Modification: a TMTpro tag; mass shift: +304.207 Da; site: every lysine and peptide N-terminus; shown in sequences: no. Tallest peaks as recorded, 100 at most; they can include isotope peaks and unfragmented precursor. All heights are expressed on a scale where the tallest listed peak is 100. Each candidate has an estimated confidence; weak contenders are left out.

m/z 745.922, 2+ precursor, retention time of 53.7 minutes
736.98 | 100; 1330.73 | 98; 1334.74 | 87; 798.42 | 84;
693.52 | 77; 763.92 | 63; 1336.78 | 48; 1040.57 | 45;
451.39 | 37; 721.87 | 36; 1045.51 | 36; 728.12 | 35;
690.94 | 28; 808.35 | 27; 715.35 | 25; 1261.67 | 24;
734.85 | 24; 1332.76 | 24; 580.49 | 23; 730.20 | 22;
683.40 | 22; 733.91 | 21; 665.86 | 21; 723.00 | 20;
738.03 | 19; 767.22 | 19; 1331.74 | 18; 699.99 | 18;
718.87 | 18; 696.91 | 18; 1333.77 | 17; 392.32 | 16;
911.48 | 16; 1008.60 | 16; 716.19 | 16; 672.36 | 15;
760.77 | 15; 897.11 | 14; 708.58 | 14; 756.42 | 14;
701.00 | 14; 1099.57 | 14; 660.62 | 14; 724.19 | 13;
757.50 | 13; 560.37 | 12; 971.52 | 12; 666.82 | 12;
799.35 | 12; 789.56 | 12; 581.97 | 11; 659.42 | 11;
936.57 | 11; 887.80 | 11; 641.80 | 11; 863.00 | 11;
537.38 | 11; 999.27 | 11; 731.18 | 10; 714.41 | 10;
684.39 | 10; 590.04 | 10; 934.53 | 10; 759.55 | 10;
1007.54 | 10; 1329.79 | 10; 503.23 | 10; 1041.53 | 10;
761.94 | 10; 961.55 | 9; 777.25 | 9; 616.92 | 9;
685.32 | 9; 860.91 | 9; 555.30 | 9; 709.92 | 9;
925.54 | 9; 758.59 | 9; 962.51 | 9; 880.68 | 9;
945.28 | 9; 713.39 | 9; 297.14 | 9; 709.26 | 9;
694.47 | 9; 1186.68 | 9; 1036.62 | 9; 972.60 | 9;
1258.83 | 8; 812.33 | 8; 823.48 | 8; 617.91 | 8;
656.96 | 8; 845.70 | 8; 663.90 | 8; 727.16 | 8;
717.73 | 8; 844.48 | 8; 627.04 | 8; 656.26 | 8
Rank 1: SYQDLEK
Match probability: 0.98
Other contenders: none close
Modified residues: only the fixed ones | Molecular formula: C54[13C]14H109N11[15N]4O21 | Intensity explained: 27% | Bonds covered: 6 of 6 | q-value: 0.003 | Taxon: Drosophila melanogaster | Measured neutral mass: 1489.829 Da
Peak labels: 736.98 -> precursor-H2O(2+) | 798.42 -> b4 | 693.52 -> y3 | 1040.57 -> b6 | 451.39 -> y1 | 580.49 -> y2 | 683.40 -> b3 | 392.32 -> b1 | 911.48 -> b5 | 1099.57 -> y6 | 799.35 -> b4 M+1 | 936.57 -> y5 | 537.38 -> b2-H2O | 684.39 -> b3 M+1 | 1041.53 -> b6 M+1 | 555.30 -> b2 | 694.47 -> y3 M+1

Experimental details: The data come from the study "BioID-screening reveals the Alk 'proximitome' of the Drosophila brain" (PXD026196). Taxon: Drosophila melanogaster. The study maps proteins in proximity to the receptor tyrosine kinase Alk in the Drosophila larval brain by in vivo proximity labelling with BirA*, TurboID and miniTurbo fused to endogenous Alk via CRISPR/Cas9 knock-in. Biotinylated proteins were enriched on streptavidin and quantified by multiplexed TMTpro LC-MS/MS against control brains. The sample: material: larval brain; extract: streptavidin pull-down of biotinylated proteins. The proteins were cleaved with trypsin. Acquired on Orbitrap Fusion Lumos with CID. The fragment scans are low resolution (about ±0.5 m/z).